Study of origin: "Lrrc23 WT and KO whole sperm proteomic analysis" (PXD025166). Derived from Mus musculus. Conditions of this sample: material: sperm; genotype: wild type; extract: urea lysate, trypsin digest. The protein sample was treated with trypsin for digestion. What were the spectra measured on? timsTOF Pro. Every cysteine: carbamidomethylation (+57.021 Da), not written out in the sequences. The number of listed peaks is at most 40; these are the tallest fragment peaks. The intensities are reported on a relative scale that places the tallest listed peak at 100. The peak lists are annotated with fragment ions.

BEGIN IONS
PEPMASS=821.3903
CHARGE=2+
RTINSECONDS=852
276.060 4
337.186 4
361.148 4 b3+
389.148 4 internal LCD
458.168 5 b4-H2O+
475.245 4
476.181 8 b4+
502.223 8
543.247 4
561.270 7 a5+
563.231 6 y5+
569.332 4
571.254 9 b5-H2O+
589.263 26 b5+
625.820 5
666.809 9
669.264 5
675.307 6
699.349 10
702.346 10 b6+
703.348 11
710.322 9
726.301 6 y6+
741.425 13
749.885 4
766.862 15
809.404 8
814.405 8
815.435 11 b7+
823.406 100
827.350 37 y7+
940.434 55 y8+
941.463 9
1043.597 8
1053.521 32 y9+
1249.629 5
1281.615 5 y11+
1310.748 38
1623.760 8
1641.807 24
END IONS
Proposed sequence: SLCDLILTYDGESR
Match confidence: 99%
Other possibilities: n/a
Mods: only the fixed ones
Cleavages seen: 7 of 13
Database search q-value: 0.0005
Observed mass: 1640.766 Da
Stretches of unproven order: S1-C3, D10-R14